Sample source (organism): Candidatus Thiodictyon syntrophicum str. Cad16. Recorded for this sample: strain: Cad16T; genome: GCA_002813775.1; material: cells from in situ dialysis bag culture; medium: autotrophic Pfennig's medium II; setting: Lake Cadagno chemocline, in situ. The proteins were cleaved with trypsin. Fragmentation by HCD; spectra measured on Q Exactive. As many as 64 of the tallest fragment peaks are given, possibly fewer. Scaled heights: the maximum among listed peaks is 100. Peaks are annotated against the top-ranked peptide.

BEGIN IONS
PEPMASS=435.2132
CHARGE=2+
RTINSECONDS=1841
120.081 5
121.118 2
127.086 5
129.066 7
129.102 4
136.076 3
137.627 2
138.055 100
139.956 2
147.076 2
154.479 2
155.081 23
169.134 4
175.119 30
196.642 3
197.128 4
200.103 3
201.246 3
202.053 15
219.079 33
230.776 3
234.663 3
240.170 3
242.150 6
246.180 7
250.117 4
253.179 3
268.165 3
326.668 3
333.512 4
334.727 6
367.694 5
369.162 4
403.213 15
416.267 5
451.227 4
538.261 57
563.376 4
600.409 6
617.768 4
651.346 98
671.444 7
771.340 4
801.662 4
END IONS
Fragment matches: 175.12 is y1+, 451.23 is y3+, 538.26 is y4+, 651.35 is y5+, 219.08 is b2+, 155.08 is b2-CH4SO+, 268.17 is b3-CH4SO+, 403.21 is p-CH4SO++, 120.08 is immonium F
Sequence: AM(ox)LSFER (0.98)
Modified residues: oxidation on M2
Chemical formula: C37H60N10O12S
Theoretical neutral mass: 868.4113 Da
Precursor mass error: +0.6 ppm
Explained intensity: 52%
Cleavages seen: 4 of 6
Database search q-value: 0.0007
From protein: Reaction center protein L chain (THSYN_31125, A0A2K8UIJ7)
Position in protein: 2-8
Measured neutral mass: 868.412 Da